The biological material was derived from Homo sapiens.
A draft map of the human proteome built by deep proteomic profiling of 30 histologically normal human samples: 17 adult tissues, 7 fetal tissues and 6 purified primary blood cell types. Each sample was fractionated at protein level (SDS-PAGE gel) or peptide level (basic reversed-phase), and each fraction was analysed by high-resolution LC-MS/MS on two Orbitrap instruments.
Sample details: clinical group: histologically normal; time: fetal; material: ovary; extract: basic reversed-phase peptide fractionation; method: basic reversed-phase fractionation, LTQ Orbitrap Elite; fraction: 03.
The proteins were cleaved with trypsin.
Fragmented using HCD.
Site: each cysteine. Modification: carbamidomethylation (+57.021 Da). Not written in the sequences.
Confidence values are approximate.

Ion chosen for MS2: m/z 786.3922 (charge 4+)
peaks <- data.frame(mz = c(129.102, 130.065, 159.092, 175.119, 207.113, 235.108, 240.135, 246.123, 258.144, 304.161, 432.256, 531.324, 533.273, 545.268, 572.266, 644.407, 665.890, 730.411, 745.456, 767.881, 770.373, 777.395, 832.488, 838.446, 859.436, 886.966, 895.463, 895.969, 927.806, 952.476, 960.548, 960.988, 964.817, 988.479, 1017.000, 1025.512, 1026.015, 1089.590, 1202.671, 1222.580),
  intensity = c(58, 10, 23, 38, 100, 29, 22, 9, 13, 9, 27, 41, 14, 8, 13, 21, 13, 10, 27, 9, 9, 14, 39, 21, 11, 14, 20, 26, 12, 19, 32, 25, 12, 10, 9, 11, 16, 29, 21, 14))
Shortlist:
1. SFEKAKESWEMNSEEKLEQSTIVKER (prob. 0.99)
Modified residues: none
Molecular formula: C135H216N36O48S
Bond coverage: 17 of 25
Species: Homo sapiens
Measured neutral mass: 3141.540 Da
Residues the ladder does not order: S1-F2, E3-W9, S13-E14
Fragment assignments:
159.092 → imm(W)
175.119 → y1
207.113 → a2
235.108 → b2
240.135 → EK-H2O internal
258.144 → EK internal
304.161 → y2
432.256 → y3
531.324 → y4
545.268 → b5-H2O
644.407 → y5
665.890 → y11++
730.411 → y12++
745.456 → y6
832.488 → y7
838.446 → y14++
895.463 → y15++
895.969 → y15++ isotope
952.476 → y16-NH3++
960.548 → y8
960.988 → y16++
1017.000 → y17-NH3++
1025.512 → y17++
1026.015 → y17++ isotope
1089.590 → y9
1202.671 → y10
1222.580 → b10